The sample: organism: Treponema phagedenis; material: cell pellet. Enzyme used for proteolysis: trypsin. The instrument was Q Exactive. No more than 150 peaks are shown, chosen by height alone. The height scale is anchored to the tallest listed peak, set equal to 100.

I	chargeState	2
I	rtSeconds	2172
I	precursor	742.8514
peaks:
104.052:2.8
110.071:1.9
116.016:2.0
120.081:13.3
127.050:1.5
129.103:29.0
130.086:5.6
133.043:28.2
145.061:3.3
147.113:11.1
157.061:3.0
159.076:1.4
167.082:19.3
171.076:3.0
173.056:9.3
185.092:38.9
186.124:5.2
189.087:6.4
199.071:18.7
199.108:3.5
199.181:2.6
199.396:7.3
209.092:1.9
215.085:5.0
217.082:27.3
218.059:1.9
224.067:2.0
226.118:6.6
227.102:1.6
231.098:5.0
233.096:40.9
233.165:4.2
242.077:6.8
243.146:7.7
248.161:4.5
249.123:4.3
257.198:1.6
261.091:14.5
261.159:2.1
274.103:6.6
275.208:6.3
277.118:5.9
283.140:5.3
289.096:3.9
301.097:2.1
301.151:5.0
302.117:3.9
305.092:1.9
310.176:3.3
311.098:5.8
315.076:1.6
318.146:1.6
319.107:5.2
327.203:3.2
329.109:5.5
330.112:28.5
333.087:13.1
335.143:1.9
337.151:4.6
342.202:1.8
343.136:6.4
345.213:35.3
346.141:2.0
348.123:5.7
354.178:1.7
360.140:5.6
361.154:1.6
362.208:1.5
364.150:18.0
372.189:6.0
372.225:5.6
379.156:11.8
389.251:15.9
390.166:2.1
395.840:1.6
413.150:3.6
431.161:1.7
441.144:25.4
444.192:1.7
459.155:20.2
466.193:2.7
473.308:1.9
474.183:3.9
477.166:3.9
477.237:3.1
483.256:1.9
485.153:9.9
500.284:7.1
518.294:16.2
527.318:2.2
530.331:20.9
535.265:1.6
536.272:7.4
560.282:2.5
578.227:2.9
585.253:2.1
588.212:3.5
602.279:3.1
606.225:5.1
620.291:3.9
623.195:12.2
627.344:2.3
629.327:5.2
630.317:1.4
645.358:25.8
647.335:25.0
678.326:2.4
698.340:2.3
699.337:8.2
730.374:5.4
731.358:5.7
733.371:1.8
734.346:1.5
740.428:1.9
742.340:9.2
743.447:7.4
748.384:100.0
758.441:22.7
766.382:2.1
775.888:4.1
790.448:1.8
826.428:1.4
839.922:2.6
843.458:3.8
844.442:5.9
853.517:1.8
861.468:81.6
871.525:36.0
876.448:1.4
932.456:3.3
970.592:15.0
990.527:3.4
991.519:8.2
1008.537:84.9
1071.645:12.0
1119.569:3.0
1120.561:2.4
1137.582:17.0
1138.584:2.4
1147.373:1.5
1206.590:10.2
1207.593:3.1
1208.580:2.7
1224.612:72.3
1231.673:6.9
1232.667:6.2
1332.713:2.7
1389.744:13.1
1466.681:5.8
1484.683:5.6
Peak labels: y1 = 147.113, y2 = 275.208, y3 = 389.251, y4 = 518.294, y5 = 647.335, y6 = 748.384, y7 = 861.468, y8 = 1008.537, y9 = 1137.582, y10 = 1224.612, y11(2+) = 678.326, b2 = 261.091, b3 = 348.123, b4 = 477.166, y1-H2O = 129.103, y1-NH3 = 130.086, y2-H2O = 257.198, y3-NH3 = 372.225, y4-H2O = 500.284, y5-H2O = 629.327, y6-H2O = 730.374, y6-NH3 = 731.358, y7-H2O = 843.458, y7-NH3 = 844.442, y8-H2O = 990.527, y8-NH3 = 991.519, y9-H2O = 1119.569, b3-H2O = 330.112, b4-H2O = 459.155, b5-H2O = 606.225, a2 = 233.096, SE-CO internal = 189.087, SE-H2O internal = 199.071, SE internal = 217.082, TE internal = 231.098, FL-CO internal = 233.165, NK internal = 243.146, EF-CO internal = 249.123, FL internal = 261.159, EF internal = 277.118, SEF-H2O internal = 346.141, ENK-H2O internal = 354.178, TEE internal = 360.140, FLT internal = 362.208, SEF internal = 364.150, ENK internal = 372.189, TEEN internal = 474.183, SEFL internal = 477.237, imm M = 104.052, imm F = 120.081, y9 M+1 = 1138.584
Plausible peptides:
1) EMSEFLTEENKK [99%]
Molecular formula: C63H101N15O24S
Mass error: +1.2 ppm
Bonds covered: 11 of 11
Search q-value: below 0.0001
Measured neutral mass: 1483.688 Da
Apparently also in the isolation window: DGC[Carbamidomethyl]SEGAC[Carbamidomethyl]GTC[Carbamidomethyl]TVLIDGKPTK, 3+, precursor 742.67. Ions: b2 = 173.056, y2 = 248.161, b3 = 333.087, y3 = 345.213, y4 = 473.308, y5 = 530.331, y6 = 645.358, y7 = 758.441, y8 = 871.525, y9 = 970.592, y10 = 1071.645, y11 = 1231.673, y12 = 1332.713, y13 = 1389.744